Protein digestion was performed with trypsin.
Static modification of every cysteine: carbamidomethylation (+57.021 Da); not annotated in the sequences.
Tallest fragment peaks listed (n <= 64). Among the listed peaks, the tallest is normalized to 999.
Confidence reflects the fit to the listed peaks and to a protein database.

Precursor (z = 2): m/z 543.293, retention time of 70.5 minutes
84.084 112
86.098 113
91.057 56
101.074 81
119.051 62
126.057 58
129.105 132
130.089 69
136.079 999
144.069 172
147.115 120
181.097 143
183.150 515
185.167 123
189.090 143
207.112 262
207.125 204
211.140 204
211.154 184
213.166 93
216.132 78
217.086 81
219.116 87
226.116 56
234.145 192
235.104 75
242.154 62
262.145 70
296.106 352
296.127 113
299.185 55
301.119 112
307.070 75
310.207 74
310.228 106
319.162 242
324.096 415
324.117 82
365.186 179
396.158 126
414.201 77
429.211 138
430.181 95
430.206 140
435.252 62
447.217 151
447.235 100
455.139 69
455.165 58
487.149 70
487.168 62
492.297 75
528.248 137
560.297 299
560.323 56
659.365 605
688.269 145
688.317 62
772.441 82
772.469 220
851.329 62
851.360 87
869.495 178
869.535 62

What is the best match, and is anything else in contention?
DTPIVLQGDK (0.99)

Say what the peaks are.
86.098,immonium L/I
147.115,y1
189.090,a2
217.086,b2
262.145,y2
296.127,b3-18
319.162,y3
414.201,LQGD internal
429.211,y4-18
435.252,y8(2+)
447.217,y4
560.297,y5
659.365,y6
772.469,y7
869.495,y8

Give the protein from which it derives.
Putative biopolymer transport protein ExbD-like 2 (HP_1446, P64101, Helicobacter pylori), residues 90 to 99.

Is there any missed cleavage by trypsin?
Missed sites: 0.

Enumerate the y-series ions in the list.
y1, y2, y3, y4, y5, y6, y7 and y8.